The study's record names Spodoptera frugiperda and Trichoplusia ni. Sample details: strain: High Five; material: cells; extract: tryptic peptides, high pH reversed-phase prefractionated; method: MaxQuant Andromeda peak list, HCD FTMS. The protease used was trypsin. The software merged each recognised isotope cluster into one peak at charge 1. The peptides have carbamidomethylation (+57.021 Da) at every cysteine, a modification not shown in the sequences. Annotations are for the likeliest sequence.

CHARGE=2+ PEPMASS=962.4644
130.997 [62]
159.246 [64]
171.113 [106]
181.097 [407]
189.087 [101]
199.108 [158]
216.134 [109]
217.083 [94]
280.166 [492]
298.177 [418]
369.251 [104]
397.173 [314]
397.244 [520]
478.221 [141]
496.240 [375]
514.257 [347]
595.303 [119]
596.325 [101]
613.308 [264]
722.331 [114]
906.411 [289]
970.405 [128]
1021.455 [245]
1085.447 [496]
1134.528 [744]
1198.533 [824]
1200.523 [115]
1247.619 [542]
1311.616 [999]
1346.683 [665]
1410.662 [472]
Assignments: 171.113 (PT-CO internal), 181.097 (PT-H2O internal), 189.087 (a2+), 199.108 (PT internal), 217.083 (b2+), 280.166 (PTV-H2O internal), 298.177 (PTV internal), 397.173 (b4-H2O+), 397.244 (PTVV internal), 496.240 (b5-H2O+), 514.257 (b5+), 595.303 (b6-H2O+), 613.308 (b6+), 722.331 (y7+), 970.405 (y9+), 1085.447 (y10+), 1134.528 (y11-CH4SO+), 1198.533 (y11+), 1247.619 (y12-CH4SO+), 1311.616 (y12+), 1346.683 (y13-CH4SO+), 1410.662 (y13+)
Peptide call: SEPTVVIIDTM(ox)SSGNTEK 90%
Modified residues: oxidation on M11; Molecular formula: C79H134N20O33S; Monoisotopic mass: 1922.9143 Da; Precursor error: -0.0 ppm; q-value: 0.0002; From protein: MOG interacting and ectopic P-granules protein 1 (LOC113495618, A0A7E5VPI2); Protein positions: 333-350; Species: Trichoplusia ni; Measured neutral mass: 1922.914 Da